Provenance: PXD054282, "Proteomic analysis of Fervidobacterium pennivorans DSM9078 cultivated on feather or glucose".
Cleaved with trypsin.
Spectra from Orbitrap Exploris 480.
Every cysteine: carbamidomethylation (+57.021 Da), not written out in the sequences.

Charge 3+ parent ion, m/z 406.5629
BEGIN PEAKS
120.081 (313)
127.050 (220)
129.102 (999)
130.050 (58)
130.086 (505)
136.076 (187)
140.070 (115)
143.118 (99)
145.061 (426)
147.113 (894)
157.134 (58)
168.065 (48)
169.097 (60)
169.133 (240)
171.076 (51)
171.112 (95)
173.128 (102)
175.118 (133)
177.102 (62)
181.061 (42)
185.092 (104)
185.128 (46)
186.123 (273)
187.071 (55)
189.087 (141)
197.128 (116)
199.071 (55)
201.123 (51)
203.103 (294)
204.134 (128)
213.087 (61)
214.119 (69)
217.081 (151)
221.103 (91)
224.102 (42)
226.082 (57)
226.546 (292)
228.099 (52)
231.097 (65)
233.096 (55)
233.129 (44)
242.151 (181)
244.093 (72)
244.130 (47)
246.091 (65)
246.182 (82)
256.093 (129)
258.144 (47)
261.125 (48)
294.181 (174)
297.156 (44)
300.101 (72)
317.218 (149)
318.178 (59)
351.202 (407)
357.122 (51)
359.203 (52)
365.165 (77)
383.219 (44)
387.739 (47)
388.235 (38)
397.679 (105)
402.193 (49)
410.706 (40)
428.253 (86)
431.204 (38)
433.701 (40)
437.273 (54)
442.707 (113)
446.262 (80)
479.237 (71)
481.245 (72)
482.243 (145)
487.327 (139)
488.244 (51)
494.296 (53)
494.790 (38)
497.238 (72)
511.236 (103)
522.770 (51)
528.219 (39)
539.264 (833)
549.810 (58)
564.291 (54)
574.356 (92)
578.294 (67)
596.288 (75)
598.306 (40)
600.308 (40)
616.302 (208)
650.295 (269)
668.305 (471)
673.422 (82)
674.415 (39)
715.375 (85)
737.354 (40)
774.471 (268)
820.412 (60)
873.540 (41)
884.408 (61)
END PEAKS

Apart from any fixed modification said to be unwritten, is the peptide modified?
No, none.

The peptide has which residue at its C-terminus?
K (lysine).

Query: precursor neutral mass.
The neutral mass is 1216.667 Da, from (m/z − 1.00728) × 3.

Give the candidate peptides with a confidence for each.
TENVTVKELGK
Reliability: 0.99

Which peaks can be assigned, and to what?
y1-H2O+ at 129.102, y1-NH3+ at 130.086, y1+ at 147.113, y2-H2O+ at 186.123, a2+ at 203.103, y2+ at 204.134, b2-H2O+ at 213.087, b2+ at 231.097, y3+ at 317.218, y7++ at 387.739, y4-H2O+ at 428.253, y8++ at 437.273, y4+ at 446.262, y9++ at 494.296, y10-H2O++ at 549.810, y5+ at 574.356, y6+ at 673.422, y7+ at 774.471, y8+ at 873.540

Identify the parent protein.
Uncharacterized protein (Ferpe_1694, H9UE09), residues 100 to 110.

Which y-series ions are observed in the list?
y1, y2, y3, y4, y5, y6, y7, y8 and y9.

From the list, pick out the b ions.
b2.

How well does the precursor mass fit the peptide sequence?
The computed m/z is 406.5627; the error is therefore +0.5 ppm.